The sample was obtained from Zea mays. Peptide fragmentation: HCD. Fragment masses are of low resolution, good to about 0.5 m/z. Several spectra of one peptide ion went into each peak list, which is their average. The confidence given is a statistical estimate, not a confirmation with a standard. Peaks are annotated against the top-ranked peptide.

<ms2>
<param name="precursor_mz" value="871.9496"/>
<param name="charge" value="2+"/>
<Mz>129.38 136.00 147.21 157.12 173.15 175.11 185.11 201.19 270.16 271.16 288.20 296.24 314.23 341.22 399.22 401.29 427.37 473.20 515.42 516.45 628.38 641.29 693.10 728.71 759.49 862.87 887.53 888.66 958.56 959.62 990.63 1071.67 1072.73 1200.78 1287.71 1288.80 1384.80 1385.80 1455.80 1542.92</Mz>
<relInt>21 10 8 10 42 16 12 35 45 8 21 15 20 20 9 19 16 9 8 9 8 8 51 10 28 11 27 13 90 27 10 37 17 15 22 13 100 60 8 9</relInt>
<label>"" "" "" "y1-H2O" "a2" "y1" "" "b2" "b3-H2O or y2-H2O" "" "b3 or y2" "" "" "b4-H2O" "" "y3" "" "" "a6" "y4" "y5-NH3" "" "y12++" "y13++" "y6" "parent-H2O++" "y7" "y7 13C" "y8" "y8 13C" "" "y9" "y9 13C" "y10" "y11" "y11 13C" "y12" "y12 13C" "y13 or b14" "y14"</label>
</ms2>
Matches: {"SLSAPSEIAQNEDILR": "99%"}
Elemental formula: C73H123N21O28
Stretches of unproven order: S1-L2, N11-E12